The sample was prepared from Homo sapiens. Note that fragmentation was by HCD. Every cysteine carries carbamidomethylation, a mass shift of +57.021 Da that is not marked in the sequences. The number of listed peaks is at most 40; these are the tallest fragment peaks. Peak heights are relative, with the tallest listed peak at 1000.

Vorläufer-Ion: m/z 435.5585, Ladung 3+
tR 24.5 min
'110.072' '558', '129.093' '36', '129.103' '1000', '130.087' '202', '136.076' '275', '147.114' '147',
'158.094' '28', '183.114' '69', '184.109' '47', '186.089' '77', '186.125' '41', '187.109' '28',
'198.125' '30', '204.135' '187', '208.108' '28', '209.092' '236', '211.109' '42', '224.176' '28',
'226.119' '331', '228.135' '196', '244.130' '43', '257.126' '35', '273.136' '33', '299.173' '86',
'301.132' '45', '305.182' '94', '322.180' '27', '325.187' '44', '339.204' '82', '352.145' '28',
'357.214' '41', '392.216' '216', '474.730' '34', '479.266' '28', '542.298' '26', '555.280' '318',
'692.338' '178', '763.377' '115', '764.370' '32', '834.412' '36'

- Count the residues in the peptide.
  Its length is 12 residues.

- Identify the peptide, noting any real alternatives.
  DKLNAAHYSTGK
Estimated confidence: 99%

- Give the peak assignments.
  129.103 = y1-H2O; 110.072 = imm(H); 226.119 = b2-H2O; 555.280 = y5; 136.076 = imm(Y); 392.216 = y4; 130.087 = y1-NH3; 228.135 = internal LN; 204.135 = y2; 692.338 = y6; 147.114 = y1; 763.377 = y7; 305.182 = y3; 299.173 = internal LNA; 339.204 = b3-H2O; 186.089 = internal NA; 301.132 = internal HY; 244.130 = b2; 186.125 = y2-H2O; 357.214 = b3; 834.412 = y8; 257.126 = internal NAA; 474.730 = y9^2; 273.136 = internal HY-CO; 187.109 = y2-NH3; 158.094 = internal NA-CO; 542.298 = b5

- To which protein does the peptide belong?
  RING-type E3 ubiquitin-protein ligase PPIL2 (PPIL2, Q13356), residues 234 to 245.